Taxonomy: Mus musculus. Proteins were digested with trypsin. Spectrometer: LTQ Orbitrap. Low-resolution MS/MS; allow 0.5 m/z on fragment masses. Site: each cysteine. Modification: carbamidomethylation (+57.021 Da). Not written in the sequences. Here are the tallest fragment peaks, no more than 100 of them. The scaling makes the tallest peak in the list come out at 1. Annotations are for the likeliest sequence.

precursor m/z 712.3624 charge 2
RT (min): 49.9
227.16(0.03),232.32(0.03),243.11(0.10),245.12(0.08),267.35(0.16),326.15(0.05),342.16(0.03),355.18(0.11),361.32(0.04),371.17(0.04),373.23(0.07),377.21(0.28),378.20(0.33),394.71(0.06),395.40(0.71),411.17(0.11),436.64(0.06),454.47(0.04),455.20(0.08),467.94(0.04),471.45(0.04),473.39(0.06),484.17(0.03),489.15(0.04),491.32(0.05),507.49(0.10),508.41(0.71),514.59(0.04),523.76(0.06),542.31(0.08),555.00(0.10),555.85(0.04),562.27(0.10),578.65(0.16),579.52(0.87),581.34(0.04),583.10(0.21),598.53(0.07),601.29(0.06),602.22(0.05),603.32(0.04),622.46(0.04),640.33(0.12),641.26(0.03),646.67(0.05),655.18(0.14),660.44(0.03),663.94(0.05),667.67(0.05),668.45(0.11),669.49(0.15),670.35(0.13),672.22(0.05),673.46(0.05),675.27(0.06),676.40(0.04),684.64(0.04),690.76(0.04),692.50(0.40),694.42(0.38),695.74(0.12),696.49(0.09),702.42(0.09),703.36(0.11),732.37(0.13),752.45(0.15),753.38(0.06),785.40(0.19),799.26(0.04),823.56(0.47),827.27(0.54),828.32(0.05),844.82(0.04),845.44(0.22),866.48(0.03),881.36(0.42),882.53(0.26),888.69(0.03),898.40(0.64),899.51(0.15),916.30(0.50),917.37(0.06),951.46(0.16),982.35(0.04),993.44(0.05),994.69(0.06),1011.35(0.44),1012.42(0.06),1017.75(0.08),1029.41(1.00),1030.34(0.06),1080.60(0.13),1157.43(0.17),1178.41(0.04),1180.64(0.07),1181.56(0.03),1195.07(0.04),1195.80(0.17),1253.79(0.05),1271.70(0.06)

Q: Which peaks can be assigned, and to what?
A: 1029.41 (b9); 579.52 (y5); 395.40 (y3); 508.41 (y4); 898.40 (b8-H2O); 916.30 (b8); 823.56 (y7); 692.50 (y6); 377.21 (y3-H2O); 845.44 (b7); 583.10 (b5-H2O); 1157.43 (b10); 1195.80 (y10); 267.35 (y2); 951.46 (y8); 732.37 (b6); 1080.60 (y9); 703.36 (p-H2O^2); 455.20 (b4-H2O); 601.29 (b5); 1030.34 (b9 13C); 1271.70 (b11); 917.37 (b8 13C); 473.39 (b4); 326.15 (b3-H2O); 1253.79 (b11-H2O); 491.32 (y4-NH3)

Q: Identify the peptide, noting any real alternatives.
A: EVDEQMLAIQNK(+6.02)
Reliability: firm, 99%

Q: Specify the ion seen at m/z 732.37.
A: m/z 732.37 represents b6, namely the first 6 residues (EVDEQM), charge 1+.